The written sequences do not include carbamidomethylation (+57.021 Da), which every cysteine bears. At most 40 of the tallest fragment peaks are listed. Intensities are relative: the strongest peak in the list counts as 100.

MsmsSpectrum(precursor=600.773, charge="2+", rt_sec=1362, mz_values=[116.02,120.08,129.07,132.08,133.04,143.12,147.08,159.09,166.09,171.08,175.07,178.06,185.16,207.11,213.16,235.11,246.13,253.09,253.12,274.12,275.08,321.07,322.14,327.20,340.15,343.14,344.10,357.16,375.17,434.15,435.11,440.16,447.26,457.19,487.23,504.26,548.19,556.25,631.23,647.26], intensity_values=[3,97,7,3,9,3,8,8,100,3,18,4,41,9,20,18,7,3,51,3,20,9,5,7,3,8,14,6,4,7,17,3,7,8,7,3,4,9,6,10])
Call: LVNCCLTSSF - 0.99
Formula: C50H81N13O17S2; Calculated mass: 1199.5315 Da; Share of listed intensity explained: 82%; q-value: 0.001; Protein: NACHT, LRR and PYD domains-containing protein 3 (Nlrp3, Q8R4B8); Residues: 717-726; Species: Mus musculus; Observed mass: 1199.531 Da; Peptide ends: one end was not made by the enzyme; Order not fixed by the main ion series: L1-V2, L6-T7
Fragment assignments:
120.08 → immonium F
133.04 → immonium C(cam)
147.08 → internal-SS-CO
166.09 → y1+
175.07 → internal-SS
185.16 → a2+
213.16 → b2+
235.11 → y2-H2O+
246.13 → internal-CL-CO
253.12 → y2+
274.12 → internal-CL
275.08 → internal-NC
321.07 → internal-CC
322.14 → y3-H2O+
327.20 → b3+
340.15 → y3+
357.16 → internal-CLT-H2O
375.17 → internal-CLT
434.15 → internal-CCL
435.11 → internal-NCC
487.23 → b4+
548.19 → internal-NCCL
647.26 → b5+

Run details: Taxonomy: Mus musculus. The proteins underwent trypsin digestion. Mass spectrometer: Q Exactive HF. Fragmentation method: HCD.